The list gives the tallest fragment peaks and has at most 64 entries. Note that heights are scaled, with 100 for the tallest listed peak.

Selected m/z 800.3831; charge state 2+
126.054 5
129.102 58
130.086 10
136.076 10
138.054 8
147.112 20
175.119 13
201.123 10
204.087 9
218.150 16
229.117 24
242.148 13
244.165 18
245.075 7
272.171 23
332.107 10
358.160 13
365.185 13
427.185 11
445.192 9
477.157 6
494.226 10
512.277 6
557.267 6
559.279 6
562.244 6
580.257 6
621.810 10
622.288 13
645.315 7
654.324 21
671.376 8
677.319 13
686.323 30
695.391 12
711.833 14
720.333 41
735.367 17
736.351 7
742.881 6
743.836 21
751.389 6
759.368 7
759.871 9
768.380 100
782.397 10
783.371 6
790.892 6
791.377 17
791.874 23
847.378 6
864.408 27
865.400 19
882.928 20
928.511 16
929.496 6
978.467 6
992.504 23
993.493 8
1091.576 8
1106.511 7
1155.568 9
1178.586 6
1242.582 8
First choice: IDESYKELQEM[Oxidation]AK (firm)
Calculated mass: 1598.7498 Da
Precursor error: +1.2 ppm
Explained intensity: 65%
Backbone bonds with an ion: 12 of 12
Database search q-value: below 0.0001
Order not shown by the fragments: none
Annotated peaks: 129.102: y(1)-H2O, 130.086: y(1)-NH3, 136.076: Imm-Y, 147.112: y(1), 201.123: a(2), 218.150: y(2), 229.117: b(2), 242.148: int LQ, 245.075: int DE, 332.107: int DES, 358.160: b(3), 365.185: y(3), 427.185: b(4)-H2O, 445.192: b(4), 494.226: y(4), 621.810: y(10)^2, 622.288: y(5), 654.324: y(11)-CH4SO^2, 677.319: y(11)-H2O^2, 686.323: y(11)^2, 735.367: y(6), 736.351: b(6), 743.836: y(12)^2, 768.380: prec-CH4SO^2, 791.377: prec-H2O^2, 791.874: prec-NH3^2, 847.378: b(7)-H2O, 864.408: y(7), 928.511: y(8)-CH4SO, 978.467: b(8), 992.504: y(8), 1091.576: y(9)-CH4SO, 1155.568: y(9)

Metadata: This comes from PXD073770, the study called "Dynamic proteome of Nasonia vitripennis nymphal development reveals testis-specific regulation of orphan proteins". Sample origin: Nasonia vitripennis. Proteolytic enzyme: trypsin. Instrument | Q Exactive HF.